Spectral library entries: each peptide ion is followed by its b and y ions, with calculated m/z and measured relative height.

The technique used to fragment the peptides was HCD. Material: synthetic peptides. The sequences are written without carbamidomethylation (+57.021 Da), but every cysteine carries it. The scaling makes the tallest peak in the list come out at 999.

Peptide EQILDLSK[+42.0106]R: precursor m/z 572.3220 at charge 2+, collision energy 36
BEGIN PEAKS
175.119;190 y(1)
258.108;500 b(2)
345.224;60 y(2)
371.193;70 b(3)
432.257;310 y(3)
545.341;799 y(4)
660.367;959 y(5)
773.452;999 y(6)
886.536;619 y(7)
END PEAKS

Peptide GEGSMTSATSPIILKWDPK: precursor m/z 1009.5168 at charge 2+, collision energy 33
BEGIN PEAKS
147.113;80 y(1)
187.071;80 b(2)
244.093;50 b(3)
244.166;999 y(2)
331.125;70 b(4)
359.193;50 y(3)
545.272;80 y(4)
563.213;10 b(6)
650.245;10 b(7)
673.367;150 y(5)
778.938;40 y(14) 2+
786.451;120 y(6)
844.458;20 y(15) 2+
899.535;80 y(7)
916.485;20 y(17) 2+
1012.619;20 y(8)
1109.672;220 y(9)
1196.704;150 y(10)
1297.751;190 y(11)
1368.789;110 y(12)
1455.821;120 y(13)
1556.868;60 y(14)
1774.868;70 b(17)
END PEAKS

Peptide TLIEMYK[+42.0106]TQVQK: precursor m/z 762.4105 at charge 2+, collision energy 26
BEGIN PEAKS
147.113;130 y(1)
215.139;999 b(2)
275.171;150 y(2)
328.223;260 b(3)
374.240;170 y(3)
457.266;250 b(4)
468.761;20 y(7) 2+
502.298;160 y(4)
534.281;120 y(8) 2+
588.306;100 b(5)
598.803;60 y(9) 2+
603.346;430 y(5)
655.345;250 y(10) 2+
751.370;80 b(6)
773.452;539 y(6)
921.475;80 b(7)
936.515;819 y(7)
1022.523;60 b(8)
1067.555;849 y(8)
1150.581;30 b(9)
1196.598;999 y(9)
1249.650;70 b(10)
1309.682;460 y(10)
END PEAKS

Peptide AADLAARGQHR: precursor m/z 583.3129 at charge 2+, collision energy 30
BEGIN PEAKS
143.081;30 b(2)
175.119;430 y(1)
258.108;130 b(3)
312.178;30 y(2)
371.193;50 b(4)
398.220;60 y(7) 2+
442.230;40 b(5)
454.762;999 y(8) 2+
496.257;30 b(10) 2+
497.258;110 y(4)
512.276;60 y(9) 2+
854.448;60 b(9)
991.507;310 b(10)
END PEAKS

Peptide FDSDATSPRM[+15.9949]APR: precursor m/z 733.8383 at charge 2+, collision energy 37
BEGIN PEAKS
175.119;608 y(1)
263.103;869 b(2)
272.172;391 y(2)
343.209;348 y(3)
350.135;174 b(3)
372.203;87 y(6) 2+
465.162;261 b(4)
466.243;87 y(8) 2+
501.761;999 y(9) 2+
536.199;87 b(5)
559.275;87 y(10) 2+
602.791;956 y(11) 2+
977.432;87 b(9)
END PEAKS

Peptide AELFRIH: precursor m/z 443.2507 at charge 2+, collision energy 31
BEGIN PEAKS
156.077;420 y(1)
201.087;490 b(2)
269.161;90 y(2)
314.171;30 b(3)
343.211;200 y(5) 2+
407.732;80 y(6) 2+
425.262;170 y(3)
572.330;709 y(4)
617.341;200 b(5)
685.414;999 y(5)
730.425;30 b(6)
814.457;170 y(6)
END PEAKS

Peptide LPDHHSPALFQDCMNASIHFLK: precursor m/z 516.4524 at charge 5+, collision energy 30
BEGIN PEAKS
147.113;180 y(1)
211.144;30 b(2)
260.197;110 y(2)
326.171;20 b(3)
329.208;10 y(5) 2+
344.164;40 b(6) 2+
372.724;60 y(6) 2+
392.690;20 b(7) 2+
407.265;210 y(3)
407.535;60 y(10) 3+
408.242;110 y(7) 2+
415.212;10 b(11) 3+
428.209;819 b(8) 2+
463.230;20 b(4)
465.264;190 y(8) 2+
484.751;999 b(9) 2+
530.784;240 y(9) 2+
544.324;280 y(4)
558.285;380 b(10) 2+
600.289;50 b(5)
610.799;140 y(10) 2+
622.315;90 b(11) 2+
657.408;120 y(5)
668.313;170 y(11) 2+
679.828;160 b(12) 2+
687.321;110 b(6)
744.440;360 y(6)
759.843;30 b(13) 2+
815.477;240 y(7)
855.411;380 b(8)
929.520;290 y(8)
968.495;260 b(9)
1060.561;100 y(9)
1115.563;40 b(10)
END PEAKS

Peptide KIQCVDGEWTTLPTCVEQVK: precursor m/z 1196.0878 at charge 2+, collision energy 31
BEGIN PEAKS
147.113;60 y(1)
242.186;30 b(2)
246.181;70 y(2)
370.245;90 b(3)
374.240;90 y(3)
503.282;200 y(4)
530.276;30 b(4)
602.351;80 y(5)
629.344;80 b(5)
744.371;250 b(6)
762.381;90 y(6)
801.392;20 b(7)
815.401;40 b(14) 2+
863.429;40 y(7)
930.435;140 b(8)
931.454;60 y(16) 2+
960.482;999 y(8)
1073.566;180 y(9)
1116.514;110 b(9)
1123.035;20 b(19) 2+
1174.614;160 y(10)
1217.562;80 b(10)
1275.661;150 y(11)
1318.610;60 b(11)
1431.694;330 b(12)
1461.741;140 y(12)
1647.805;120 y(14)
1762.832;80 y(15)
1861.900;30 y(16)
END PEAKS

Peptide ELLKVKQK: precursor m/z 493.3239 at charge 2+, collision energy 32
BEGIN PEAKS
147.113;160 y(1)
243.134;310 b(2)
275.171;110 y(2)
315.719;80 y(5) 2+
356.218;60 b(3)
372.261;180 y(6) 2+
403.266;190 y(3)
420.271;40 b(7) 2+
428.803;130 y(7) 2+
484.313;999 b(4)
502.335;290 y(4)
583.381;110 b(5)
630.430;400 y(5)
711.476;40 b(6)
743.514;370 y(6)
839.535;100 b(7)
856.598;20 y(7)
END PEAKS

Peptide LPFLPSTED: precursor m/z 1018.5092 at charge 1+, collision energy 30
BEGIN PEAKS
211.144;270 b(2)
358.213;969 b(3)
364.135;110 y(3)
471.297;250 b(4)
548.220;999 y(5)
661.304;170 y(6)
905.425;80 y(8)
END PEAKS

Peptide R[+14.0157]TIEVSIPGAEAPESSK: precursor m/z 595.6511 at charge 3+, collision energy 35
BEGIN PEAKS
147.113;90 y(1)
234.145;80 y(2)
272.172;10 b(2)
321.177;240 y(3)
350.703;50 b(6) 2+
385.256;80 b(3)
450.219;40 y(4)
486.735;819 y(10) 2+
514.298;350 b(4)
547.272;889 y(5)
613.367;160 b(5)
618.309;390 y(6)
700.399;999 b(6)
747.352;200 y(7)
813.483;649 b(7)
818.389;230 y(8)
875.411;739 y(9)
972.463;729 y(10)
END PEAKS